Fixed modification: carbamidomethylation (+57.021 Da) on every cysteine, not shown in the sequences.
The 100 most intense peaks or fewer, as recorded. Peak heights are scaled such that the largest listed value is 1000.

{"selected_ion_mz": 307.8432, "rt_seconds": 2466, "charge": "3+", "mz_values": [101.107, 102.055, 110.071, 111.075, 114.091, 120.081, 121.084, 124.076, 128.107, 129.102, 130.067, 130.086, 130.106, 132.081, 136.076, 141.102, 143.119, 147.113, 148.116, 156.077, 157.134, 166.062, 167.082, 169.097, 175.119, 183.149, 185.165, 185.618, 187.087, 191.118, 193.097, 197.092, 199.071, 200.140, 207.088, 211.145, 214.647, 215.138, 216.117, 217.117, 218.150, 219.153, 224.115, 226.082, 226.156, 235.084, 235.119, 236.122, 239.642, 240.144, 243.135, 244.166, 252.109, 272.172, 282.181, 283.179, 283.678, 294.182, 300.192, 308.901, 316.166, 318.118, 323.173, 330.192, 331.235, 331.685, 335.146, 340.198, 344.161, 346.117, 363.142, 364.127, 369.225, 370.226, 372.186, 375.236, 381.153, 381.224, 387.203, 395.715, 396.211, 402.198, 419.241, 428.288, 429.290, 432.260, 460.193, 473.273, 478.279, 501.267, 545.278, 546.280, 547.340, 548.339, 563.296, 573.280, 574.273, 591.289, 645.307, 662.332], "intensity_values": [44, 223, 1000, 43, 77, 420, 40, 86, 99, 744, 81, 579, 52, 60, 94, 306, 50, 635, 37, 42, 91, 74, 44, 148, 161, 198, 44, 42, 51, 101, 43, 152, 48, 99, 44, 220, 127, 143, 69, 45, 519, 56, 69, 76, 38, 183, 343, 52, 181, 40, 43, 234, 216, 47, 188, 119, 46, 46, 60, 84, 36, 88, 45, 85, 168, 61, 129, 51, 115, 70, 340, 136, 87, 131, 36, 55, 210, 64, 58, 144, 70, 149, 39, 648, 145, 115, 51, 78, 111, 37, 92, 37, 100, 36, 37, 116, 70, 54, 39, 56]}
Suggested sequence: LENHPLAK (confidence 99%)
Modifications: none
Chemical formula: C41H68N12O12
Calculated mass: 920.5080 Da
Error: -0.2 ppm
Bonds covered: 6 of 7
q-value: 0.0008
Observed mass: 920.508 Da
Peak assignments: 110.071 (imm H), 129.102 (y1-H2O+), 428.288 (y4+), 147.113 (y1+), 130.086 (y1-NH3+), 218.150 (y2+), 363.142 (int(ENH-H2O)), 102.055 (imm E), 381.153 (int(ENH)), 282.181 (int(PLA)), 331.235 (y3+), 429.290 (y4+ M+1), 395.715 (y7-H2O++), 215.138 (a2+), 214.647 (y4++), 283.179 (y5++), 573.280 (b5-H2O+), 200.140 (y2-H2O+), 396.211 (y7-NH3++), 331.685 (y6-NH3++), 219.153 (y2+ M+1), 591.289 (b5+), 130.106 (y1-H2O+ M+1), 340.198 (y6++), 283.678 (y5++ M+1), 101.107 (imm K), 111.075 (imm H M+1), 243.135 (b2+), 419.241 (int(HPLA)), 563.296 (a5+), 148.116 (y1+ M+1)

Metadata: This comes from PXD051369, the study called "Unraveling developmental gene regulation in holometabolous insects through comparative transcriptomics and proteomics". The sample under study is from Bombyx mori. Digest: trypsin. Acquisition: HCD on Orbitrap Exploris 480.